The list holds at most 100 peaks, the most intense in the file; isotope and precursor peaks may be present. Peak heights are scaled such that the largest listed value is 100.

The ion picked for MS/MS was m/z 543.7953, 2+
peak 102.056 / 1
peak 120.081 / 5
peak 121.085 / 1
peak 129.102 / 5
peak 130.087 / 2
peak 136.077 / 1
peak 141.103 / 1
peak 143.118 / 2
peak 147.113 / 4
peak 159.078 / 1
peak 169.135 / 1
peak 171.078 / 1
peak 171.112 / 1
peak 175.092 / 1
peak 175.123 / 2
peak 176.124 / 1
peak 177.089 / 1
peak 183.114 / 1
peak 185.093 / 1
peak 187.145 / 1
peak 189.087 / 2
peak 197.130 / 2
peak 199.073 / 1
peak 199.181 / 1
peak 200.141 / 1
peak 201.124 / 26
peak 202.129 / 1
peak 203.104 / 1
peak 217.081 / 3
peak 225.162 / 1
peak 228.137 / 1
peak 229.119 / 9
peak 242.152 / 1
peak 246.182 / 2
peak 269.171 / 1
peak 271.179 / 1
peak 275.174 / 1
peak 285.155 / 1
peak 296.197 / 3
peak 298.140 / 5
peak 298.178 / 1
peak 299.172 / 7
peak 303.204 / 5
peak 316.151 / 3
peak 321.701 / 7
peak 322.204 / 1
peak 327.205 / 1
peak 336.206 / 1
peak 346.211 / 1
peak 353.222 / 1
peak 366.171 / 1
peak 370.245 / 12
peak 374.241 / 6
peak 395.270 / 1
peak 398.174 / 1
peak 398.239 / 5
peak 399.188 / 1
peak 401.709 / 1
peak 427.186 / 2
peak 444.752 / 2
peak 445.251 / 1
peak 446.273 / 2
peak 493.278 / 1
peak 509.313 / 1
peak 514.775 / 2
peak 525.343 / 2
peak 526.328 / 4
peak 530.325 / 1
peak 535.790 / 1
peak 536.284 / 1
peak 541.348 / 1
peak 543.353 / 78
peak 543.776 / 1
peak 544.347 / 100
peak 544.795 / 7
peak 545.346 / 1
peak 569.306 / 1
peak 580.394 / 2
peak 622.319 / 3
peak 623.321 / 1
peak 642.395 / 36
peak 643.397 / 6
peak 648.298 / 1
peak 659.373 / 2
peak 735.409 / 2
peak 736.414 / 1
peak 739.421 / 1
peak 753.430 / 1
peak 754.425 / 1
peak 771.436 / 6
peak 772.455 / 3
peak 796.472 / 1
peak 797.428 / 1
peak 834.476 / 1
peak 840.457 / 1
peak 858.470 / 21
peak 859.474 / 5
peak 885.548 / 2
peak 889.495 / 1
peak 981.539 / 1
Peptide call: DLSEPVRIGT
Est. probability: 99%
Formula: C46H79N13O17
Calculated mass: 1085.5717 Da
Explained intensity: 32%
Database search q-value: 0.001
Source protein: L-aspartate dehydrogenase (nadX, Q6LZ92)
Protein positions: 258-267
Organism: Methanococcus maripaludis
Stretches of unproven order: D1-L2, P5-V6, R7-I8, G9-T10
Fragment ions: {"102.06": "y1-H2O+", "143.12": "IG-CO internal", "159.08": "y2-H2O+", "169.14": "PV-CO internal", "171.11": "IG internal", "177.09": "y2+", "189.09": "SE-CO internal", "197.13": "PV internal", "199.07": "SE-H2O internal", "201.12": "a2+", "202.13": "a2+ isotope", "217.08": "SE internal", "229.12": "b2+", "298.14": "b3-H2O+", "316.15": "b3+", "321.70": "y6++", "322.20": "y6++ isotope", "427.19": "b4-H2O+", "446.27": "y4+", "642.40": "y6+", "643.40": "y6+ isotope", "753.43": "y7-H2O+", "771.44": "y7+", "840.46": "y8-H2O+", "858.47": "y8+", "859.47": "y8+ isotope"}
Likely interfering peptide: FDKEQM(+15.99)VIEFAGAK, charge 3, m/z 543.61; its peaks: y1+ 147.11, y3+ 275.17, y4+ 346.21, y5+ 493.28, y6+ 622.32, b5+ 648.30, y7+ 735.41, y8+ 834.48

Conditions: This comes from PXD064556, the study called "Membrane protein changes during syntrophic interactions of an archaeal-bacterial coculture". The study's record names Nitratidesulfovibrio vulgaris str. Hildenborough and Methanococcus maripaludis S2. Sample conditions: treatment: monoculture; material: whole cells; medium: CCMA medium, anaerobic, 37 °C; time: stationary phase. The proteins underwent trypsin digestion. The measurements used Orbitrap Exploris 480 as the mass spectrometer and HCD for fragmentation.